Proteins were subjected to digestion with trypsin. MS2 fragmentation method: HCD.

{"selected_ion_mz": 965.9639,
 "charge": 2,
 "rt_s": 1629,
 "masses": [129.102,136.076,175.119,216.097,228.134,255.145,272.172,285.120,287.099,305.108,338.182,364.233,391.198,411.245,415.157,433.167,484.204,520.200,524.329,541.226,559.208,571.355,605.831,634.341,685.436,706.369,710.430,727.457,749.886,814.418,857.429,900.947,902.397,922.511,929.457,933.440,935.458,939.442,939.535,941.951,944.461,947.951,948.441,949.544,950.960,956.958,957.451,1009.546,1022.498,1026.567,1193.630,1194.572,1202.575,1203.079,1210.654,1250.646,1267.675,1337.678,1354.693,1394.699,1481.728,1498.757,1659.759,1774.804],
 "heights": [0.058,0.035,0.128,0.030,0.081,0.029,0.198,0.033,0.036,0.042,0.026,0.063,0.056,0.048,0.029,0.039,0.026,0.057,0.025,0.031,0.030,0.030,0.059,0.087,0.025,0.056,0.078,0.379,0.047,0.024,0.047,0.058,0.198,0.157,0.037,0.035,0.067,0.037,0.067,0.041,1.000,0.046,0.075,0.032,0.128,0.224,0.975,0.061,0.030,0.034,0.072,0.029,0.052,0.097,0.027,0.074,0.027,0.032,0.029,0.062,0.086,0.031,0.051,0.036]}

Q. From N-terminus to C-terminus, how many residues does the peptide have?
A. It contains 19 residues.

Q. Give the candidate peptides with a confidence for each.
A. (carb)-SSSQSGSGPSSPDSVLRPR [almost certain]

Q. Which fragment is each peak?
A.
| m/z | ion |
|---|---|
| 957.451 | parent-NH3++ |
| 727.457 | y6+ |
| 956.958 | parent-H2O++ |
| 272.172 | y2+ |
| 922.511 | y8-NH3+ |
| 175.119 | y1+ |
| 634.341 | y12++ |
| 1481.728 | y15-NH3+ |
| 710.430 | y6-NH3+ |
| 1250.646 | y12-NH3+ |
| 1193.630 | y11-NH3+ |
| 939.535 | y8+ |
| 1394.699 | y14-NH3+ |
| 1009.546 | y9-NH3+ |
| 605.831 | y11++ |
| 900.947 | y18++ |
| 520.200 | b5+ |
| 706.369 | y14++ |
| 1659.759 | b17+ |
| 411.245 | y3-NH3+ |
| 857.429 | y17++ |
| 749.886 | y15++ |
| 305.108 | b3+ |
| 433.167 | b4+ |
| 287.099 | b3-H2O+ |
| 1026.567 | y9+ |
| 1337.678 | y13-NH3+ |
| 1498.757 | y15+ |
| 216.097 | int. SQ |
| 559.208 | b6-H2O+ |
| 255.145 | y2-NH3+ |
| 415.157 | b4-H2O+ |
| 1210.654 | y11+ |
| 1267.675 | y12+ |
| 484.204 | int. PSSPD |
| 524.329 | y4-NH3+ |

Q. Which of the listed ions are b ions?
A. b3, b4, b5 and b17.

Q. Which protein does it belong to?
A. Leucine-rich repeat and calponin homology domain-containing protein 4 (LRCH4, O75427), residues 511 to 529.

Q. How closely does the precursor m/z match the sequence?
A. Theory gives m/z 965.9643; the error is then -0.4 ppm.